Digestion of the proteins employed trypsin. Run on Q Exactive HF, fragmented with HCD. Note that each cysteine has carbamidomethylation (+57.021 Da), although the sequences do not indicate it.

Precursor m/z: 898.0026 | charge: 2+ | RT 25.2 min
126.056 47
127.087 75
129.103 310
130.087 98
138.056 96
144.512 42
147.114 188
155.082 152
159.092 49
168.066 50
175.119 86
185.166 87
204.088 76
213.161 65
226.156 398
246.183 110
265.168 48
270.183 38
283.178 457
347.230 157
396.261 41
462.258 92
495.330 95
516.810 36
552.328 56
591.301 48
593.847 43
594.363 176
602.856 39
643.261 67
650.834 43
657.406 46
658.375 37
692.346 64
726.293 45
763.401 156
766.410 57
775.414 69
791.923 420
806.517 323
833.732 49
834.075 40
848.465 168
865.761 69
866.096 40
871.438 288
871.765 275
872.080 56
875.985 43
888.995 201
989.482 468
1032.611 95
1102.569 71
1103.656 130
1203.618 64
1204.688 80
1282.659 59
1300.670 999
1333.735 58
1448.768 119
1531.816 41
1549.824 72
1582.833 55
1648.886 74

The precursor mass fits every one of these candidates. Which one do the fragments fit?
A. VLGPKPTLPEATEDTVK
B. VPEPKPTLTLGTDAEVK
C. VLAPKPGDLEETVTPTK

Candidate A. Matched b and y ions by option: 29 for A, 6 for B and 7 for C.

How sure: 99%
Ion assignments:
147.114	y1 +K
246.183	y2 +V
347.230	y3 +T
462.258	y4 +D
591.301	y5 +E
692.346	y6 +T
989.482	y9 +PEA
1102.569	y10 +L
1203.618	y11 +T
1300.670	y12 +P
650.834	y12²⁺
1582.833	y15 +GPK
791.923	y15²⁺
848.465	y16²⁺ +L
213.161	b2 +VL
270.183	b3 +G
495.330	b5 +PK
806.517	b8 +PTL
1032.611	b10 +PE
516.810	b10²⁺
1103.656	b11 +A
552.328	b11²⁺
1204.688	b12 +T
602.856	b12²⁺
1333.735	b13 +E
1448.768	b14 +D
1549.824	b15 +T
775.414	b15²⁺
1648.886	b16 +V
129.103	y1-H2O
130.087	y1-NH3
1282.659	y12-H2O
593.847	b12-H2O²⁺
658.375	b13-H2O²⁺
1531.816	b15-H2O
766.410	b15-H2O²⁺
185.166	a2
888.995	parent-H2O²⁺
127.087	int. GP-CO
155.082	int. GP
226.156	int. PK
283.178	int. GPK
396.261	int. LGPK
643.261	int. PEATED